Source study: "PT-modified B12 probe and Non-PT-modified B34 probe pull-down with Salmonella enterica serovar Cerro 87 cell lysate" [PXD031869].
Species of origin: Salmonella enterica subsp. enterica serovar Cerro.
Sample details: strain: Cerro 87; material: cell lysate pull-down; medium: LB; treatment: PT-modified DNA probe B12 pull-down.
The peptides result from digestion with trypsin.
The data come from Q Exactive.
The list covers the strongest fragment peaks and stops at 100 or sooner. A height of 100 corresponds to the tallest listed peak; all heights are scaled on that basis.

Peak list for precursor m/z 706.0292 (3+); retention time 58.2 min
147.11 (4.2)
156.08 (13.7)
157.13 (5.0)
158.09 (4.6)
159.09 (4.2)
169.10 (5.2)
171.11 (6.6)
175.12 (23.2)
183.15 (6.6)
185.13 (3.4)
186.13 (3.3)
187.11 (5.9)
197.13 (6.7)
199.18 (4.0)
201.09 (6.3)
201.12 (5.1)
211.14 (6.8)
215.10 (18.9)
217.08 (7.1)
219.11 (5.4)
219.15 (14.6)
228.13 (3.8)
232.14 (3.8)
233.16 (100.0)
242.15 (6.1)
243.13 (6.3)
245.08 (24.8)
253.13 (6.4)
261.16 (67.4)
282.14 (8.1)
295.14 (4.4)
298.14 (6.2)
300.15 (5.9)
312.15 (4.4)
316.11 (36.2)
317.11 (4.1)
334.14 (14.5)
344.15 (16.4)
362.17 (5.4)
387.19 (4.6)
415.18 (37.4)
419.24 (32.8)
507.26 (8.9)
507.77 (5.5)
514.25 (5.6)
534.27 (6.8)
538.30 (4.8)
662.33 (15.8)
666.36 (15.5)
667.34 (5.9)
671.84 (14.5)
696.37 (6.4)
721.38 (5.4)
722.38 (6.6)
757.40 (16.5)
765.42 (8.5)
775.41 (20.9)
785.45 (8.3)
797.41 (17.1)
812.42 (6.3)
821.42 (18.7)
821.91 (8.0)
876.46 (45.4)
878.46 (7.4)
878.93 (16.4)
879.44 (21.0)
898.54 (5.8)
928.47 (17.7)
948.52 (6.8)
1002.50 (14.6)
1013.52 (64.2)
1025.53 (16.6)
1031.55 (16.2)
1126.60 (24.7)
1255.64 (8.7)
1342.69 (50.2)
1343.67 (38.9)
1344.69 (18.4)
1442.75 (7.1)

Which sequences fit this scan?
1. IFVDEAVSELHTIQDMLR, confident

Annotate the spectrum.
175.12: y1, 419.24: y3, 534.27: y4, 662.33: y5, 775.41: y6, 876.46: y7, 1013.52: y8, 507.26: y8++, 1126.60: y9, 1255.64: y10, 1342.69: y11, 671.84: y11++, 721.38: y12++, 821.42: y14++, 878.93: y15++, 928.47: y16++, 261.16: b2, 158.09: y1-NH3, 757.40: y6-H2O, 812.42: y14-H2O++, 233.16: a2, 169.10: int VS-H2O, 171.11: int AV, 187.11: int VS, 201.09: int EA, 215.10: int VD, 217.08: int SE, 242.15: int IQ, 243.13: int EL, 245.08: int DE, 282.14: int EAV-H2O, 300.15: int EAV, 316.11: int DEA, 344.15: int VDE, 362.17: int FVD, 387.19: int EAVS, 415.18: int VDEA, 879.44: y15++ 13C

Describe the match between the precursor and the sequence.
m/z (calc) = 706.0296; error = -0.6 ppm.

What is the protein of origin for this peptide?
Ribosomal protein uL3 glutamine methyltransferase (prmB, P0A293, Salmonella typhimurium), residues 4 to 21; the same sequence is also encoded elsewhere (other genes: 2).

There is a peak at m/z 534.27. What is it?
That peak, m/z 534.27, is y4: the last 4 residues (DMLR), charge 1+.